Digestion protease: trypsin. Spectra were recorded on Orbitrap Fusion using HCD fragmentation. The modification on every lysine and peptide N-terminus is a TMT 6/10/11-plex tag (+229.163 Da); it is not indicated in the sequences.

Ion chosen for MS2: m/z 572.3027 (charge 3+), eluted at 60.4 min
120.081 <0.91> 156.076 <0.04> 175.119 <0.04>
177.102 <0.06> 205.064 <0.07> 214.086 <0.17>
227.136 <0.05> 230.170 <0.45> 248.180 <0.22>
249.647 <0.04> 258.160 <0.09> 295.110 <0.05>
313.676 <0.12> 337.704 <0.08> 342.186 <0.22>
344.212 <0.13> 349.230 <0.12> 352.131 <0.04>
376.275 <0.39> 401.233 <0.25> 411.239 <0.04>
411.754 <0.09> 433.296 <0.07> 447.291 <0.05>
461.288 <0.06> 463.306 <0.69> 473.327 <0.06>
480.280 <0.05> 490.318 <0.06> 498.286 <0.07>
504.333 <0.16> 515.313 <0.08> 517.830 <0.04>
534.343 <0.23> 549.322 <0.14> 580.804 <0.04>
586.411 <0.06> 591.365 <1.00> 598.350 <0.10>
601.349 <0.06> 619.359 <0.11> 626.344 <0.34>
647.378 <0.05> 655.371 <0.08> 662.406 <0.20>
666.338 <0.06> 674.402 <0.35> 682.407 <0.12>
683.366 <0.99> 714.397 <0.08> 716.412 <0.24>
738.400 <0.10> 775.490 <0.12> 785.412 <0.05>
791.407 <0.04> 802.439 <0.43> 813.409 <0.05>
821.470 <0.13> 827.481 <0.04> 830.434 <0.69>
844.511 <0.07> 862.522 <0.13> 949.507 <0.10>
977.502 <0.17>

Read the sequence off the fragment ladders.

The neutral mass calculated from the precursor m/z 572.3027 and charge 3+ is 1713.886 Da.

The y-ion series, read from the C-terminus, with a start of 19.018 (water plus a proton):
y1 376.275: +357.257 = K(+229.16)
y2 463.306: +87.031 = S
y3 534.343: +71.037 = A
y4 591.365: +57.022 = G
y5 738.400: +147.035 = M(+15.99)
Delta mass, final y ion to intact peptide (MH+): 976.49 = residues left unassigned

Here is the b series, read from the N-terminus and starting from a proton (1.007):
b1 344.212: +343.205 = N with the terminal +229.16
b2 401.233: +57.021 = G
b3 498.286: +97.053 = P
b4 626.344: +128.058 = Q
b5 683.366: +57.022 = G
b6 830.434: +147.068 = F
b7 977.502: +147.068 = F

With a calculated mass of 1713.891 Da, NGPQGFFM[Oxidation]GASK is the matched peptide.

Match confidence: near certain, 99%
What each peak is: 376.275 (y1) | 463.306 (y2) | 534.343 (y3) | 591.365 (y4) | 738.400 (y5) | 344.212 (b1) | 401.233 (b2) | 498.286 (b3) | 626.344 (b4) | 683.366 (b5) | 830.434 (b6) | 977.502 (b7) | 674.402 (y5-CH4SO) | 821.470 (y6-CH4SO) | 480.280 (b3-H2O) | 666.338 (b5-NH3) | 813.409 (b6-NH3) | 598.350 (a4) | 655.371 (a5) | 802.439 (a6) | 949.507 (a7) | 205.064 (int. M[Oxidation]G) | 295.110 (int. FM[Oxidation]) | 352.131 (int. FM[Oxidation]G) | 120.081 (imm F) | 230.170 (cleaved tag)